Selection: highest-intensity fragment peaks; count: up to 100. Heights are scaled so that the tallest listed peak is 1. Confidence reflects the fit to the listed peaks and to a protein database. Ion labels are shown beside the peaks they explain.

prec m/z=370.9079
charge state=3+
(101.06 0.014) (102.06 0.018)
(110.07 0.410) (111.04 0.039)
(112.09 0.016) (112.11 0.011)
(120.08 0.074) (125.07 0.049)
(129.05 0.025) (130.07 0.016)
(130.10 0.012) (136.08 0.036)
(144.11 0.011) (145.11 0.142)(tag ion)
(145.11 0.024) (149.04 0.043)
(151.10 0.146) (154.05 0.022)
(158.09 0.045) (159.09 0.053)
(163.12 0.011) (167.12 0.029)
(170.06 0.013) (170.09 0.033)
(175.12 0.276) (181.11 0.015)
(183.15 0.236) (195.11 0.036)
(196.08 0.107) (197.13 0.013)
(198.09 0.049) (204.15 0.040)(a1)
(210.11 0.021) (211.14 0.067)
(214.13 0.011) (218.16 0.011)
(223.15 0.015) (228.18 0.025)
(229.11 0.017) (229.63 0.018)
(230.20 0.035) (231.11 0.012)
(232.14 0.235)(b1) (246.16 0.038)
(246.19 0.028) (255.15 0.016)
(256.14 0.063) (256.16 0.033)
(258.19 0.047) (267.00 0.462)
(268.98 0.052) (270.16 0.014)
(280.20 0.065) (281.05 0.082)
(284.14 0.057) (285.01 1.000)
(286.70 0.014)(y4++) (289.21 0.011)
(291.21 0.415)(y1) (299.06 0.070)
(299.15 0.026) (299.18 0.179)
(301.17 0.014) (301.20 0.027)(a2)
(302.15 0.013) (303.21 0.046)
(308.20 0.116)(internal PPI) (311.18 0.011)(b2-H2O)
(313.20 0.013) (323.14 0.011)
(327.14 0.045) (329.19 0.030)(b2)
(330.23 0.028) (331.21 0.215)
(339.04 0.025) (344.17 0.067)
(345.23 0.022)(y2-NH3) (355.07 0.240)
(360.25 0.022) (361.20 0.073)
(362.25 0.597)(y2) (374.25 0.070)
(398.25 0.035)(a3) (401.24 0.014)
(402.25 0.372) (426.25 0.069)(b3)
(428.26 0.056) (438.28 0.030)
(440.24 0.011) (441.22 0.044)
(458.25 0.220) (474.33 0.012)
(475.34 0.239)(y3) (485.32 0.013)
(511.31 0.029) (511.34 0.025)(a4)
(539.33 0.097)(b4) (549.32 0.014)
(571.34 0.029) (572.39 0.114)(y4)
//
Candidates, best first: {"[iTRAQ4plex]-SPPIPLAK[iTRAQ4plex]": "near certain, 99%"}
Formula: C47[13C]6H91N11[15N]2O12; Monoisotopic mass: 1109.7052 Da; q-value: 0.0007; Protein's organism: Mus musculus; Order not fixed by the main ion series: none

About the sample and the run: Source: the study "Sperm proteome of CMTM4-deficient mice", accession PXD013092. Organism of origin: Mus musculus. Experimental condition: material: sperm; itraq mix: Cmtm4 knockout and wild type. The peptides come from proteins digested with trypsin. Note that the instrument was Q Exactive.